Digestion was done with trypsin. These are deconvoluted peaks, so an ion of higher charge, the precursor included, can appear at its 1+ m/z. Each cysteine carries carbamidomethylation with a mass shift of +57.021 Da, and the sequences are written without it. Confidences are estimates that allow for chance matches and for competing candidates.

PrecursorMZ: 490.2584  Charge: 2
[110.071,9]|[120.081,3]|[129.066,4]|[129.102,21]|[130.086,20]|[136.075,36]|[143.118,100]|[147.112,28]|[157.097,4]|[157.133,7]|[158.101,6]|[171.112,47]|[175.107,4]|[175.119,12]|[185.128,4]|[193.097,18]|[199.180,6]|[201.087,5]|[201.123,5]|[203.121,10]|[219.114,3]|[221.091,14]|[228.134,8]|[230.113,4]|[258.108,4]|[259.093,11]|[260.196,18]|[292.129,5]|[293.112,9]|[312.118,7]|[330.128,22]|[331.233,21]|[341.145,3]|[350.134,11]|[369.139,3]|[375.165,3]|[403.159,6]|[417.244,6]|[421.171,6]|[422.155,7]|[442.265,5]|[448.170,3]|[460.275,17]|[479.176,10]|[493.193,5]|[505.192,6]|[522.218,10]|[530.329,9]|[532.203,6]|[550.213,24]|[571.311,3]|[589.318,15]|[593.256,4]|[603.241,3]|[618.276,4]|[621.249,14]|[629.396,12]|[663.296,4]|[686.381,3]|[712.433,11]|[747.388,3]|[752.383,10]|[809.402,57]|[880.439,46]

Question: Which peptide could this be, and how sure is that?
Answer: VAGYEEAIK
Probability correct: 0.99

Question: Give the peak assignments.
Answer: {"147.112": "y1", "260.196": "y2", "331.233": "y3", "460.275": "y4", "589.318": "y5", "752.383": "y6", "809.402": "y7", "880.439": "y8", "171.112": "b2", "228.134": "b3", "129.102": "y1-H2O", "130.086": "y1-NH3", "442.265": "y4-H2O", "571.311": "y5-H2O", "143.118": "a2", "129.066": "internal AG", "157.133": "internal AI-CO", "185.128": "internal AI", "193.097": "internal GY-CO", "201.087": "internal EA", "221.091": "internal GY", "259.093": "internal EE", "292.129": "internal AGY", "293.112": "internal YE", "312.118": "internal EEA-H2O", "330.128": "internal EEA", "350.134": "internal GYE", "421.171": "internal AGYE", "422.155": "internal YEE", "479.176": "internal GYEE", "493.193": "internal YEEA", "136.075": "imm(Y)"}

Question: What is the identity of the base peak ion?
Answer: For m/z 143.118, the assignment is a2: the first 2 residues (VA), charge 1+, minus CO.

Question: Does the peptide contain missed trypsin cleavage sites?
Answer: Zero missed sites.